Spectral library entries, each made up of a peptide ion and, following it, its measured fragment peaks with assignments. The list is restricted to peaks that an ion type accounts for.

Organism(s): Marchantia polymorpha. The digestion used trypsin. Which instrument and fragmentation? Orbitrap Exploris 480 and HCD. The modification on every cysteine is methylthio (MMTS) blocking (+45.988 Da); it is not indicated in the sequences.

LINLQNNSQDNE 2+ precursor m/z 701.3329
130.050 [88] (y1-H2O)
148.060 [207] (y1)
199.180 [999] (a2)
200.139 [260] (internal IN-CO)
202.082 [51] (internal NS)
216.097 [127] (internal SQ)
227.175 [522] (b2)
228.134 [323] (internal IN)
229.092 [92] (internal NN)
230.077 [168] (internal DN)
242.149 [77] (internal LQ)
243.109 [65] (internal QN)
244.092 [114] (y2-H2O)
245.076 [265] (y2-NH3)
262.103 [258] (y2)
298.115 [48] (internal NNS-H2O)
316.125 [85] (internal NNS)
331.124 [86] (internal SQD)
341.218 [928] (b3)
356.192 [186] (internal NLQ)
357.151 [48] (internal QNN)
359.119 [60] (y3-H2O)
360.102 [93] (y3-NH3)
426.306 [171] (a4)
444.182 [80] (internal QNNS)
445.168 [53] (internal NSQD)
454.301 [216] (b4)
469.278 [99] (internal INLQ)
470.235 [59] (internal NLQN)
565.334 [49] (b5-NH3)
582.359 [96] (b5)
696.401 [72] (b6)
793.421 [48] (b7-NH3)
How sure: near certain, 99%

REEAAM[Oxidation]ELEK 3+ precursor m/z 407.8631
129.102 [602] (y1-H2O)
130.086 [298] (y1-NH3)
147.113 [414] (y1)
215.139 [114] (internal EL-CO)
225.124 [61] (internal EL-H2O)
243.133 [66] (internal EL)
258.144 [248] (y2-H2O)
276.155 [212] (y2)
277.085 [56] (internal M[Oxidation]E)
286.151 [251] (b2)
386.531 [192] (parent-CH4SO+++)
387.198 [209] (a3)
389.238 [180] (y3)
390.169 [94] (internal M[Oxidation]EL)
398.168 [56] (b3-NH3)
415.193 [875] (b3)
458.235 [256] (a4)
468.220 [70] (b4-H2O)
486.229 [999] (b4)
500.272 [180] (y4-H2O)
518.280 [272] (y4)
529.271 [281] (a5)
539.257 [89] (b5-H2O)
557.266 [799] (b5)
601.319 [172] (y5-CH4SO)
665.315 [213] (y5)
672.357 [95] (y6-CH4SO)
704.302 [59] (b6)
736.353 [63] (y6)
833.341 [80] (b7)
How sure: near certain, 99%

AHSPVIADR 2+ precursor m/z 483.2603
157.108 [23] (y1-H2O)
158.092 [29] (y1-NH3)
169.133 [39] (internal PV-CO)
175.119 [319] (y1)
181.108 [226] (a2)
197.103 [24] (internal HS-CO)
197.128 [56] (internal PV)
209.103 [999] (b2)
225.098 [142] (internal HS)
273.119 [23] (y2-NH3)
278.124 [122] (b3-H2O)
284.160 [62] (internal SPV)
296.135 [286] (b3)
310.212 [26] (internal PVI)
361.183 [27] (y3)
370.208 [21] (y7-H2O++)
397.244 [27] (internal SPVI)
438.738 [72] (y8-H2O++)
447.742 [31] (y8++)
457.240 [36] (y4-NH3)
474.264 [75] (y4)
474.749 [66] (parent-NH3++)
496.276 [20] (internal PVIAD)
573.336 [53] (y5)
653.361 [35] (y6-NH3)
670.387 [875] (y6)
739.409 [104] (y7-H2O)
757.419 [761] (y7)
How sure: near certain, 99%